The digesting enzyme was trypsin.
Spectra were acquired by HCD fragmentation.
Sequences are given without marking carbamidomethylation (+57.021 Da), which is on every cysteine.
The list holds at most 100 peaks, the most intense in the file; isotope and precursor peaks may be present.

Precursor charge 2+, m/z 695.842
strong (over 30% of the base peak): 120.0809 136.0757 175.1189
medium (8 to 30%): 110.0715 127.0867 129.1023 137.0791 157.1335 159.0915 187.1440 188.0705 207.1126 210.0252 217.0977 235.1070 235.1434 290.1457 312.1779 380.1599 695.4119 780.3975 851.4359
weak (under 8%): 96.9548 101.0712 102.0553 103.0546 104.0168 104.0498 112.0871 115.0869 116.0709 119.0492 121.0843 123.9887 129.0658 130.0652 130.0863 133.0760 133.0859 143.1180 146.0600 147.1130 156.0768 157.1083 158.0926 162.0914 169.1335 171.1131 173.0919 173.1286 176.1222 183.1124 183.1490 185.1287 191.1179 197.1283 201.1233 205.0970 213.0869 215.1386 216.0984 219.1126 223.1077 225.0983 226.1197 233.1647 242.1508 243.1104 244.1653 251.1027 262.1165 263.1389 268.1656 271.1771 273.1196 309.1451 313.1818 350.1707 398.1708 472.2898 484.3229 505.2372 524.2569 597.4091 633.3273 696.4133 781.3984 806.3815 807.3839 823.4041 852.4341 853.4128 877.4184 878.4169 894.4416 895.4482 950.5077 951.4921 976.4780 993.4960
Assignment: FSYVAFK[Carbamyl]TNDR (prob. 0.80); or anything else (prob. 0.20)
Precursor neutral mass: 1389.669 Da
Fragment matches: 175.1189 y1, 290.1457 y2, 505.2372 y4, 823.4041 y6, 894.4416 y7, 235.1070 b2, 398.1708 b3, 157.1083 y1-H2O, 158.0926 y1-NH3, 273.1196 y2-NH3, 806.3815 y6-NH3, 877.4184 y7-NH3, 976.4780 y8-NH3, 217.0977 b2-H2O, 380.1599 b3-H2O, 207.1126 a2, 143.1180 internal VA-CO, 171.1131 internal VA, 191.1179 internal AF-CO, 216.0984 internal TN, 219.1126 internal AF, 223.1077 internal SY-CO, 235.1434 internal YV-CO, 251.1027 internal SY, 263.1389 internal YV, 350.1707 internal SYV, 112.0871 immonium R-NH3, 120.0809 immonium F, 136.0757 immonium Y, 121.0843 immonium F 13C, 137.0791 immonium Y 13C, 176.1222 y1 13C, 807.3839 y6-NH3 13C, 878.4169 y7-NH3 13C, 895.4482 y7 13C